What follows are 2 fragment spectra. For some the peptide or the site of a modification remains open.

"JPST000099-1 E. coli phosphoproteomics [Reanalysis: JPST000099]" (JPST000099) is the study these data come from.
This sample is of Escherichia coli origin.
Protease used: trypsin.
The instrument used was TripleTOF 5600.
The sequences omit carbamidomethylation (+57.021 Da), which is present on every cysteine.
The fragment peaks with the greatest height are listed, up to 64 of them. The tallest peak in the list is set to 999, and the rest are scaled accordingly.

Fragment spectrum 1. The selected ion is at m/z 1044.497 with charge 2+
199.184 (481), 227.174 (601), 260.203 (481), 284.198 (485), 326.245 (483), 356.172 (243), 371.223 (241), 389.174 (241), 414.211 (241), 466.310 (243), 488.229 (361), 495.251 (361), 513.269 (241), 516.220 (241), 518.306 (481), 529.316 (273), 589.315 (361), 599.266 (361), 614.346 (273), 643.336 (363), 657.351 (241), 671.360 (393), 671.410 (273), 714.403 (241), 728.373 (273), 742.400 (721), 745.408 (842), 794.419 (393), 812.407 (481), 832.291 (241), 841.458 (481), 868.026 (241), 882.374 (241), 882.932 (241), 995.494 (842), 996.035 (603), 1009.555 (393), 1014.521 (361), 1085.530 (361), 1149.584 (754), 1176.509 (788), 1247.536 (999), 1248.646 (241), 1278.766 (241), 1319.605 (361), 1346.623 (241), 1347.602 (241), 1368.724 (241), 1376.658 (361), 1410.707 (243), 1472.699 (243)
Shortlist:
1. IIVACGGAVATST(ph)M(ox)AAEEIK 0.40
2. IIVACGGAVATS(ph)TM(ox)AAEEIK 0.35
3. IIVACGGAVAT(ph)STM(ox)AAEEIK 0.15
Too few site-determining ions to place the modification firmly.
Neutral mass: 2086.979 Da
Matched peaks (first sequence):
199.18  a2
227.17  b2
284.20  internal IVA
326.25  b3
371.22  y3-H2O
589.32  y5
643.34  y6-NH3
671.36  b7
714.40  a8
742.40  b8
841.46  b9
995.49  precursor-H3PO4++
1247.54  y11
1376.66  y14-H3PO4
1472.70  b16-H3PO4

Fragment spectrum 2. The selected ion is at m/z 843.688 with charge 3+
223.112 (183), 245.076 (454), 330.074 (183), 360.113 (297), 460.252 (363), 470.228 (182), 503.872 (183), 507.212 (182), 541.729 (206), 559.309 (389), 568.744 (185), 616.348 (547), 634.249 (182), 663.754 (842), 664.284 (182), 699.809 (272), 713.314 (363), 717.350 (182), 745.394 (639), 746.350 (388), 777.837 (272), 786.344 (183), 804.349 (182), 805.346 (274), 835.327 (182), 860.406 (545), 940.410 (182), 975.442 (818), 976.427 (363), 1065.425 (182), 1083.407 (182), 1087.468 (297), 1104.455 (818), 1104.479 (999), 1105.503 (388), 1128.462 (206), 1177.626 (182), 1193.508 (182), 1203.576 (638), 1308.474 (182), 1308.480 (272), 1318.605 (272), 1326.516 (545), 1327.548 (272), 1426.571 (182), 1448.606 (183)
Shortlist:
1. SKRDDDSYDEDVEDDEGVGEVR 0.90
Molecular formula: C100H153N29O48
Theoretical neutral mass: 2528.0423 Da
Cleavages seen: 10 of 21
Neutral mass: 2528.042 Da
Matched peaks:
245.08  internal DE
460.25  y4
470.23  b4-NH3
541.73  b9++
559.31  y5
616.35  y6
663.75  b11++
745.39  y7
786.34  b7-H2O
804.35  b7
835.33  b14++
860.41  y8
975.44  y9
1065.43  b9-NH3
1087.47  y10-NH3
1104.48  y10
1308.48  b11-H2O
1326.52  b11